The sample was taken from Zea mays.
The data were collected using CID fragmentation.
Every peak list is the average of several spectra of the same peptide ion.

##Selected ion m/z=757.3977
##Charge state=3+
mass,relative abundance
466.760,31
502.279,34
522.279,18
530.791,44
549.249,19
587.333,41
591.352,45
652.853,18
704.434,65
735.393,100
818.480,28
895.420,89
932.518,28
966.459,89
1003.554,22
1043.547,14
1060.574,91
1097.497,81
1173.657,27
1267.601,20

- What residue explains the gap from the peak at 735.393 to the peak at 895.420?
  Measured gap 160.027 versus residue mass 160.031: a match to cysteine (C) with carbamidomethylation.

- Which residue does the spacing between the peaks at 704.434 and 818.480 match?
  Subtraction gives 114.046, which matches the residue mass of asparagine (N) (114.043).

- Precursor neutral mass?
  Computed: 2269.171 Da. Method: (m/z − 1.00728) × 3.

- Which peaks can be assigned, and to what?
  {"y6": 735.393, "y7 +C(cam)": 895.420, "y8 +A": 966.459, "y9 +M": 1097.497, "y9++": 549.249, "y11 +GI": 1267.601, "b5": 591.352, "b6 +I": 704.434, "b7 +N": 818.480, "b8 +N": 932.518, "b8++": 466.760, "b9 +A": 1003.554, "b9++": 502.279, "b10 +G": 1060.574, "b10++": 530.791, "b11 +I": 1173.657, "b11++": 587.333, "b12++ +M": 652.853, "b10-NH3": 1043.547, "b10-NH3++": 522.279}

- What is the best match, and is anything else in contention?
  HLNLLINNAGIMAC(cam)PYQLSK (prob. 0.99)

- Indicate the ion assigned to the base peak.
  Ion: y6. m/z: 735.393. Corresponds to the last 6 residues (PYQLSK), charge 1+.